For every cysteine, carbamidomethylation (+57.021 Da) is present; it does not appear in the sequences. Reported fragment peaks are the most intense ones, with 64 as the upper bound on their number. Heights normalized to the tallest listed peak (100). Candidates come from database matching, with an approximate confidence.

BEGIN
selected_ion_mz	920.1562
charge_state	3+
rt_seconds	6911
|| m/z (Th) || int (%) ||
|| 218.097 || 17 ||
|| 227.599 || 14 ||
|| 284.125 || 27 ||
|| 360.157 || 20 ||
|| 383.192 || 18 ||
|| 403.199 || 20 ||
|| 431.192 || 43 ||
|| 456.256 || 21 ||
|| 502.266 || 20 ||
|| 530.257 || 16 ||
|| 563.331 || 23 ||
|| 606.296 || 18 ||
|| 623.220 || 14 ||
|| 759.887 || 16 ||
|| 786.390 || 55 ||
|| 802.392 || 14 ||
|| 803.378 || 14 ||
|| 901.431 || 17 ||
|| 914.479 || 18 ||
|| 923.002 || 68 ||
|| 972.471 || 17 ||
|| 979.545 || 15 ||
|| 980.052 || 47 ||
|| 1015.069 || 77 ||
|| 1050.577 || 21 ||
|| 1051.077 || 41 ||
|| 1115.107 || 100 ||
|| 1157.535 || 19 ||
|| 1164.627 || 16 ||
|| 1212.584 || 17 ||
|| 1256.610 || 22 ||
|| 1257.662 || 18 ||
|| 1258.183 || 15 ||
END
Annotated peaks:
ion	m/z
y_4	563.331
y_10++	606.296
y_13++	759.887
y_16++	923.002
y_17++	979.545
y_18++	1015.069
y_19++	1050.577
y_20++	1115.107
y_21++	1164.627
y_23++	1257.662
b_3	360.157
b_4	431.192
b_5	530.257
b_9	914.479
a_4	403.199
a_5	502.266
internal PDA	284.125
internal PDAV	383.192
y_19++ isotope	1051.077
Likeliest peptide: FPDAVEAAIGIRPPLPPHMADLFQR, 90%
Calculated mass: 2757.4425 Da
Bonds covered: 11 of 24
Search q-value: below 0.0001
Protein: Threonine synthase (Pden_4315, A1BA35)
Species: Paracoccus denitrificans
Order not shown by the fragments: F1-P2, G10-R12, P13-L15, P16-D21, L22-R25

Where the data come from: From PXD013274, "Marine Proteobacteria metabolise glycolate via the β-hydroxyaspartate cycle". The specimen is from Paracoccus denitrificans PD1222. Sample conditions: strain: PD1222; material: cells; time: mid-exponential phase; extract: SDS lysate, tryptic peptides (SP3). Protease used: trypsin. Instrument for these spectra: Q Exactive.